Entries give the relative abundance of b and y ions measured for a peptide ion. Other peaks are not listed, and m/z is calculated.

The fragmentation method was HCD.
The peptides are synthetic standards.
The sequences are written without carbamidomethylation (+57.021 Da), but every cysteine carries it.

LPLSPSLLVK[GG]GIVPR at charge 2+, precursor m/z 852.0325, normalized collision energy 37
MZ:175.119 height:15 ann:y1; MZ:211.144 height:43 ann:b2; MZ:272.172 height:21 ann:y2; MZ:324.228 height:6 ann:b3;
MZ:371.240 height:11 ann:y3; MZ:411.260 height:24 ann:b4; MZ:484.324 height:4 ann:y4; MZ:541.346 height:20 ann:y5;
MZ:646.906 height:6 ann:y11^2; MZ:690.422 height:4 ann:y12^2; MZ:783.484 height:29 ann:y6; MZ:882.552 height:33 ann:y7;
MZ:995.636 height:32 ann:y8; MZ:1108.720 height:13 ann:y9; MZ:1195.752 height:19 ann:y10; MZ:1292.805 height:100 ann:y11;
MZ:1379.837 height:39 ann:y12; MZ:1492.921 height:22 ann:y13

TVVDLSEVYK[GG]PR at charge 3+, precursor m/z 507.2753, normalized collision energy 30
MZ:175.119 height:5 ann:y1; MZ:201.123 height:50 ann:b2; MZ:272.172 height:42 ann:y2; MZ:300.192 height:4 ann:b3;
MZ:339.190 height:8 ann:y4^2; MZ:388.724 height:4 ann:y5^2; MZ:415.219 height:11 ann:b4; MZ:496.762 height:3 ann:y7^2;
MZ:514.310 height:37 ann:y3; MZ:528.303 height:4 ann:b5; MZ:553.304 height:4 ann:y8^2; MZ:615.335 height:5 ann:b6;
MZ:660.351 height:5 ann:y10^2; MZ:677.373 height:100 ann:y4; MZ:744.377 height:3 ann:b7; MZ:776.441 height:39 ann:y5;
MZ:905.484 height:26 ann:y6; MZ:992.516 height:31 ann:y7; MZ:1105.600 height:6 ann:y8; MZ:1220.627 height:3 ann:y9

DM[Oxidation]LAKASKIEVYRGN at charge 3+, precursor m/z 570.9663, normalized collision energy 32
MZ:133.061 height:7 ann:y1; MZ:190.082 height:2 ann:y2; MZ:263.070 height:62 ann:b2; MZ:304.661 height:1 ann:y5^2;
MZ:346.183 height:6 ann:y3; MZ:376.154 height:22 ann:b3; MZ:425.725 height:5 ann:y7^2; MZ:431.229 height:6 ann:b8^2;
MZ:447.191 height:9 ann:b4; MZ:487.771 height:13 ann:b9^2; MZ:489.772 height:5 ann:y8^2; MZ:509.247 height:38 ann:y4;
MZ:533.288 height:12 ann:y9^2; MZ:552.292 height:9 ann:b10^2; MZ:568.807 height:14 ann:y10^2; MZ:575.286 height:2 ann:b5;
MZ:601.826 height:2 ann:b11^2; MZ:608.315 height:61 ann:y5; MZ:632.854 height:29 ann:y11^2; MZ:646.323 height:8 ann:b6;
MZ:668.373 height:47 ann:y12^2; MZ:724.915 height:45 ann:y13^2; MZ:733.355 height:8 ann:b7; MZ:737.358 height:100 ann:y6;
MZ:850.442 height:30 ann:y7; MZ:861.450 height:14 ann:b8; MZ:978.537 height:3 ann:y8; MZ:1065.569 height:5 ann:y9;
MZ:1136.606 height:5 ann:y10

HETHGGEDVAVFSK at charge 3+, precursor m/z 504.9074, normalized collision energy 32
MZ:147.113 height:18 ann:y1; MZ:234.145 height:35 ann:y2; MZ:253.111 height:28 ann:b4^2; MZ:267.109 height:9 ann:b2;
MZ:281.622 height:18 ann:b5^2; MZ:310.133 height:19 ann:b6^2; MZ:368.156 height:6 ann:b3; MZ:374.654 height:20 ann:b7^2;
MZ:381.213 height:29 ann:y3; MZ:432.168 height:100 ann:b8^2; MZ:480.282 height:13 ann:y4; MZ:481.702 height:52 ann:b9^2;
MZ:517.220 height:84 ann:b10^2; MZ:551.319 height:26 ann:y5; MZ:562.237 height:1 ann:b5; MZ:566.755 height:12 ann:b11^2;
MZ:573.283 height:5 ann:y11^2; MZ:619.258 height:2 ann:b6; MZ:623.807 height:3 ann:y12^2; MZ:650.387 height:9 ann:y6;
MZ:688.328 height:4 ann:y13^2; MZ:748.301 height:2 ann:b7; MZ:765.414 height:11 ann:y7; MZ:863.328 height:8 ann:b8;
MZ:894.457 height:3 ann:y8; MZ:951.478 height:4 ann:y9; MZ:962.396 height:3 ann:b9; MZ:1008.500 height:7 ann:y10;
MZ:1033.433 height:15 ann:b10; MZ:1132.502 height:6 ann:b11

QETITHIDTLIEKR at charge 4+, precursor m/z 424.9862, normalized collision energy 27
MZ:152.111 height:2 ann:y2^2; MZ:175.119 height:21 ann:y1; MZ:258.108 height:4 ann:b2; MZ:273.174 height:16 ann:y4^2;
MZ:303.214 height:29 ann:y2; MZ:329.716 height:7 ann:y5^2; MZ:329.866 height:3 ann:y8^3; MZ:375.552 height:34 ann:y9^3;
MZ:380.240 height:23 ann:y6^2; MZ:409.235 height:100 ann:y10^3; MZ:412.219 height:3 ann:b7^2; MZ:432.257 height:89 ann:y3;
MZ:437.753 height:23 ann:y7^2; MZ:446.930 height:36 ann:y11^3; MZ:480.612 height:51 ann:y12^3; MZ:494.295 height:40 ann:y8^2;
MZ:520.256 height:4 ann:b9^2; MZ:545.341 height:71 ann:y4; MZ:562.825 height:43 ann:y9^2; MZ:613.349 height:66 ann:y10^2;
MZ:658.425 height:8 ann:y5; MZ:669.891 height:9 ann:y11^2; MZ:759.472 height:7 ann:y6; MZ:874.499 height:15 ann:y7;
MZ:987.583 height:11 ann:y8

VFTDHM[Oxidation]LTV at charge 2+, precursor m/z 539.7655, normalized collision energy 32
MZ:110.071 height:31 ann:Imm-H; MZ:118.086 height:69 ann:y1; MZ:219.134 height:100 ann:y2; MZ:416.697 height:35 ann:y7^2;
MZ:430.702 height:16 ann:b7^2; MZ:481.226 height:22 ann:b8^2; MZ:600.278 height:24 ann:b5; MZ:616.312 height:39 ann:y5;
MZ:731.339 height:18 ann:y6; MZ:747.313 height:73 ann:b6; MZ:832.387 height:18 ann:y7; MZ:860.397 height:100 ann:b7;
MZ:961.445 height:12 ann:b8

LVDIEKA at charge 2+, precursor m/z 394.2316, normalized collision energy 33
MZ:213.160 height:24 ann:b2; MZ:218.150 height:100 ann:y2; MZ:328.187 height:21 ann:b3; MZ:347.193 height:43 ann:y3;
MZ:460.277 height:16 ann:y4; MZ:575.304 height:70 ann:y5; MZ:674.372 height:26 ann:y6

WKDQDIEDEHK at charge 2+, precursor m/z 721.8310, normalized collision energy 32
MZ:147.113 height:9 ann:y1; MZ:284.172 height:36 ann:y2; MZ:315.182 height:21 ann:b2; MZ:413.214 height:15 ann:y3;
MZ:430.208 height:14 ann:b3; MZ:528.241 height:15 ann:y4; MZ:558.267 height:3 ann:b4; MZ:564.744 height:4 ann:y9^2;
MZ:628.791 height:43 ann:y10^2; MZ:648.778 height:6 ann:b10^2; MZ:657.284 height:16 ann:y5; MZ:673.294 height:9 ann:b5;
MZ:770.368 height:21 ann:y6; MZ:786.378 height:2 ann:b6; MZ:885.395 height:19 ann:y7; MZ:1013.453 height:17 ann:y8;
MZ:1030.448 height:8 ann:b8; MZ:1128.480 height:100 ann:y9; MZ:1159.490 height:7 ann:b9; MZ:1256.575 height:8 ann:y10;
MZ:1296.549 height:5 ann:b10

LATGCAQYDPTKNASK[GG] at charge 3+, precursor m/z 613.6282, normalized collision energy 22
MZ:185.128 height:23 ann:b2; MZ:261.156 height:9 ann:y1; MZ:286.176 height:5 ann:b3; MZ:348.188 height:6 ann:y2;
MZ:430.235 height:15 ann:y7^2; MZ:487.749 height:2 ann:y8^2; MZ:503.228 height:2 ann:b5; MZ:569.280 height:2 ann:y9^2;
MZ:574.265 height:1 ann:b6; MZ:633.310 height:1 ann:y10^2; MZ:661.363 height:1 ann:y5; MZ:668.828 height:6 ann:y11^2;
MZ:702.324 height:5 ann:b7; MZ:746.348 height:3 ann:b14^2; MZ:748.844 height:8 ann:y12^2; MZ:762.410 height:1 ann:y6;
MZ:777.354 height:22 ann:y13^2; MZ:789.865 height:2 ann:b15^2; MZ:827.878 height:100 ann:y14^2; MZ:859.463 height:17 ann:y7;
MZ:863.397 height:27 ann:y15^2; MZ:974.490 height:5 ann:y8; MZ:980.414 height:5 ann:b9; MZ:1137.553 height:4 ann:y9